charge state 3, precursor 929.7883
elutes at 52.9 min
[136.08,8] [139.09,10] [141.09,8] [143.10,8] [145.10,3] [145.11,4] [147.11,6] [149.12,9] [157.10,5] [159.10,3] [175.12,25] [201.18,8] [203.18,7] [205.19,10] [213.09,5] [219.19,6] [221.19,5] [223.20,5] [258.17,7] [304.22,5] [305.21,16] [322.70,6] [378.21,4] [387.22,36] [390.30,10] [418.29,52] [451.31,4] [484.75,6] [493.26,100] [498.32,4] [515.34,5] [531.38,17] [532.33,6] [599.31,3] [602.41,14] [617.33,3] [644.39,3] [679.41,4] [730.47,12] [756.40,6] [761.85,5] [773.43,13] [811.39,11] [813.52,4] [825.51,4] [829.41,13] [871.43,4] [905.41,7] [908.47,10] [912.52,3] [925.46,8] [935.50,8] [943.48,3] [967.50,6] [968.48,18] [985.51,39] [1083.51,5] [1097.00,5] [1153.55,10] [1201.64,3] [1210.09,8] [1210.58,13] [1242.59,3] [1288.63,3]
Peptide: [iTRAQ8plex]-ILAQM[Oxidation]TGTEYMQDPDEEALRR
Reliability: 0.98
Mass error: -3.3 ppm
Matched intensity: 56%
Backbone bonds with an ion: 10 of 20
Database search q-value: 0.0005
Neutral mass: 2786.343 Da
Peaks accounted for:
[136.08,8](Imm-Y) [139.09,10](?) [141.09,8](?) [143.10,8](?) [145.10,3](?) [145.11,4](?) [147.11,6](?) [149.12,9](?) [157.10,5](?) [159.10,3](?) [175.12,25](y1+) [201.18,8](?) [203.18,7](?) [205.19,10](?) [213.09,5](internal DP) [219.19,6](?) [221.19,5](?) [223.20,5](?) [258.17,7](y4++) [304.22,5](?) [305.21,16](?) [322.70,6](y5++) [378.21,4](y6-H2O++) [387.22,36](y6++) [390.30,10](?) [418.29,52](?) [451.31,4](?) [484.75,6](y8-NH3++) [493.26,100](y8++) [498.32,4](y4-NH3+) [515.34,5](y4+) [531.38,17](b2+) [532.33,6](?) [599.31,3](?) [602.41,14](b3+) [617.33,3](?) [644.39,3](y5+) [679.41,4](?) [730.47,12](b4+) [756.40,6](y6-NH3+) [761.85,5](y12++) [773.43,13](y6+) [811.39,11](?) [813.52,4](b5-CH4SO+) [825.51,4](?) [829.41,13](?) [871.43,4](y7-NH3+) [905.41,7](y15++) [908.47,10](?) [912.52,3](?) [925.46,8](?) [935.50,8](?) [943.48,3](?) [967.50,6](y8-H2O+) [968.48,18](y8-NH3+) [985.51,39](y8+) [1083.51,5](y9-NH3+) [1097.00,5](?) [1153.55,10](?) [1201.64,3](?) [1210.09,8](?) [1210.58,13](y10-H2O+) [1242.59,3](?) [1288.63,3](?)

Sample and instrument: Sample: Sus scrofa domesticus. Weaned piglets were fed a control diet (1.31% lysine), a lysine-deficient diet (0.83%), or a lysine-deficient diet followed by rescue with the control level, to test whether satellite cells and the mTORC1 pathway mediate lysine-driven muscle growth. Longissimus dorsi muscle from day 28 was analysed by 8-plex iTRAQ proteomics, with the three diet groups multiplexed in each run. Sample details: run type: fraction series; strain: Duroc x Landrace x Large White crossbred; material: longissimus dorsi skeletal muscle; multiplexed diets: control (1.31% lysine), lysine deficiency (0.83% lysine), lysine rescue, pooled reference; fraction: 10. Cleavage enzyme: trypsin. The instrument was Orbitrap Fusion, and the fragmentation method was HCD.